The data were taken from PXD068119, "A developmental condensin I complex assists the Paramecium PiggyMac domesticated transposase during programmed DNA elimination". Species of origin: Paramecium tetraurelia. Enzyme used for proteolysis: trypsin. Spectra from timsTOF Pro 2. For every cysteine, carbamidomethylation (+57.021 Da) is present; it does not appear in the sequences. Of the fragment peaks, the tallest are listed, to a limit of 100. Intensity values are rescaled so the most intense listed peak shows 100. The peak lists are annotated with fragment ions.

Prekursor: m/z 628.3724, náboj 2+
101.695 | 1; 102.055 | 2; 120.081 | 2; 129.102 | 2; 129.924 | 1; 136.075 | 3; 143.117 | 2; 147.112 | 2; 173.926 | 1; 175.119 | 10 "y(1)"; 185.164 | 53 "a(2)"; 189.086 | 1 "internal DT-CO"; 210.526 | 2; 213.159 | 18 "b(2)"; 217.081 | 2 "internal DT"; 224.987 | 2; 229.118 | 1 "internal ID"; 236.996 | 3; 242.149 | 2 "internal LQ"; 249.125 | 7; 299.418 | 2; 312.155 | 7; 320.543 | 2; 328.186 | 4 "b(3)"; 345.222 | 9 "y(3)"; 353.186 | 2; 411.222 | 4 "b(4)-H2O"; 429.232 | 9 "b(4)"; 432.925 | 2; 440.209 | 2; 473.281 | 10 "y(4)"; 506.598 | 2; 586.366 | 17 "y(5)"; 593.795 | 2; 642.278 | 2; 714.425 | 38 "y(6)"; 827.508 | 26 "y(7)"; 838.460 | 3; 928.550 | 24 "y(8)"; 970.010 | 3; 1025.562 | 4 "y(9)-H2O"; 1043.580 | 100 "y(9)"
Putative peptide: VIDTLQLQAVR - 99%
Modifications: none | Theoretical neutral mass: 1254.7296 Da | Explained intensity: 85% | Bonds covered: 8 of 10 | Neutral mass: 1254.730 Da